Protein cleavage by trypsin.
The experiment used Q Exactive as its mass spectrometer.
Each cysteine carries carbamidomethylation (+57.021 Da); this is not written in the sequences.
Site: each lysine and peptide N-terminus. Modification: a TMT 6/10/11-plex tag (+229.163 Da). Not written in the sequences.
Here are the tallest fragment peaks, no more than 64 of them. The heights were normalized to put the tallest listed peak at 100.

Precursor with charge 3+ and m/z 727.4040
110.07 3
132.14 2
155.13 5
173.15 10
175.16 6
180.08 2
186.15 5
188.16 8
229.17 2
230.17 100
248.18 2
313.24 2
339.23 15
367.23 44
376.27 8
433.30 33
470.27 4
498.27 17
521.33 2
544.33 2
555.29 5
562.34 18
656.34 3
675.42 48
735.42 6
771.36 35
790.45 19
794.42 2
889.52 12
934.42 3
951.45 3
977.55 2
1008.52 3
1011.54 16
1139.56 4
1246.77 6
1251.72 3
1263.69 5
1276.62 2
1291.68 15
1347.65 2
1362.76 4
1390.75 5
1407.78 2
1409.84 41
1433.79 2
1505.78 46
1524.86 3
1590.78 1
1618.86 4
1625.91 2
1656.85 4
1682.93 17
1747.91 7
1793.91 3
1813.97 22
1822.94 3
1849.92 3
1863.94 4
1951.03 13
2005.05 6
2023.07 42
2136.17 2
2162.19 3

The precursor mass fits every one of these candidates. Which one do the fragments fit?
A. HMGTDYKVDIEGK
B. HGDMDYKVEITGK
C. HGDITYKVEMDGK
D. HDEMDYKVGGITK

Best fit: A
Count of matched b and y ions: 23 for A, 5 for B, 5 for C and 4 for D.

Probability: 0.99
Ion assignments: 376.27 is y1; 433.30 is y2; 562.34 is y3; 675.42 is y4; 790.45 is y5; 889.52 is y6; 1246.77 is y7; 1409.84 is y8; 1524.86 is y9; 1625.91 is y10; 1682.93 is y11; 1813.97 is y12; 367.23 is b1; 498.27 is b2; 555.29 is b3; 656.34 is b4; 771.36 is b5; 934.42 is b6; 1291.68 is b7; 1390.75 is b8; 1505.78 is b9; 1618.86 is b10; 1747.91 is b11; 544.33 is y3-18; 339.23 is a1; 470.27 is a2; 1263.69 is a7; 1362.76 is a8; 735.42 is int(DYKV); 110.07 is H immonium; 230.17 is whole tag